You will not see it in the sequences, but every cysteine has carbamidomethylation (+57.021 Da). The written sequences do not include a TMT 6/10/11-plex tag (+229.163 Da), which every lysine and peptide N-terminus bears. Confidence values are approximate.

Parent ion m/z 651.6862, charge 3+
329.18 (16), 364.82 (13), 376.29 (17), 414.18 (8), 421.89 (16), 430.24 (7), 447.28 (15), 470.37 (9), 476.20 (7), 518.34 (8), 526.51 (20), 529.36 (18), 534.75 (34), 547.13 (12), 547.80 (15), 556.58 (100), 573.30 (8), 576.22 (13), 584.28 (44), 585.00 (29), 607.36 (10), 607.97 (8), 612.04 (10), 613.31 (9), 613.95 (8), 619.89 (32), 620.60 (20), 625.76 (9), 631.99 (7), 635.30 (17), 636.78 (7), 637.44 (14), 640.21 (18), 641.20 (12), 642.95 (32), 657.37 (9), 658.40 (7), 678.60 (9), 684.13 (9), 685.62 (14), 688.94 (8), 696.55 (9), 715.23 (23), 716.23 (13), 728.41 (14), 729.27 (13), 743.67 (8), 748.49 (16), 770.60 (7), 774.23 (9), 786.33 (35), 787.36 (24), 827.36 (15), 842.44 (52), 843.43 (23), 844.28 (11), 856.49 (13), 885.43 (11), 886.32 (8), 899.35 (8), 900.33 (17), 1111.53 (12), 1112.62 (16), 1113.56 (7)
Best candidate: SLVQANPEVAMDSIIH (probable)
Modified residues: only the fixed ones | Chemical formula: C82[13C]4H142N21[15N]O27S | Mass error: +6.5 ppm | Matched intensity: 44% | Source protein: Acetyl-CoA carboxylase 1 (ACACA, Q13085) | Protein's organism: Homo sapiens | Measured neutral mass: 1952.037 Da
Annotated peaks:
ion	m/z
y5	584.28
y6	715.23
y7	786.33
y8	885.43
y10	1111.53
y10^2+	556.58
y11^2+	613.31
b2	430.24
b3	529.36
b4	657.37
b5	728.41
b6	842.44
b8^2+	534.75
b10^2+	619.89
b11^2+	685.62
b15^2+	899.35
y6 13C	716.23
b6 13C	843.43

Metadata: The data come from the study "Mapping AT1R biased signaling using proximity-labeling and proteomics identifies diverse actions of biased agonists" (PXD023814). The sample was sourced from Homo sapiens. Sample details: material: cells (streptavidin-enriched proximity-labeled proteins); genotype: doxycycline-inducible AT1R-APEX overexpression; extract: biotin-streptavidin enrichment; method: TMT multiplexed labeling, Orbitrap. The peptides come from proteins digested with trypsin. For these spectra the fragmentation method was CID. Expect fragment mass errors of up to 0.5 m/z.